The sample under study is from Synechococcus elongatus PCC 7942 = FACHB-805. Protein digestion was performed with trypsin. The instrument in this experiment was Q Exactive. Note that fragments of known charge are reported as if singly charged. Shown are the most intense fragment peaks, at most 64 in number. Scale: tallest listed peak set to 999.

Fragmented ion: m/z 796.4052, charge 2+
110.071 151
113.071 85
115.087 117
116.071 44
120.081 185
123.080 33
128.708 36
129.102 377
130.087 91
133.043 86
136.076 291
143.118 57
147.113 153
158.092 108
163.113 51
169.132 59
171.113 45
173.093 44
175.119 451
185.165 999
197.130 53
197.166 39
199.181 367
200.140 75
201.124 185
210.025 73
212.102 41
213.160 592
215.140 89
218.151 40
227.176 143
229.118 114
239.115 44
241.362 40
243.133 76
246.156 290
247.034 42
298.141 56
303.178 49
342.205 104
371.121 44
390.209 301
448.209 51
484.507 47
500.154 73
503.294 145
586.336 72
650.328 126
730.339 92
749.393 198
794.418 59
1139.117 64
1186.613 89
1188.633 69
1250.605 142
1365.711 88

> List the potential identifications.
IVESGDELVM(+15.99)ISQR
Posterior probability: 0.99

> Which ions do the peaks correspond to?
y1-NH3	158.09
y1	175.12
a2	185.17
int. IS	201.12
b2	213.16
int. EL-CO	215.14
int. VE	229.12
int. EL	243.13
y2	303.18
b3	342.21
y3	390.21
y4	503.29
y5	650.33
y6	749.39
y11-CH4SO	1186.61
y11	1250.61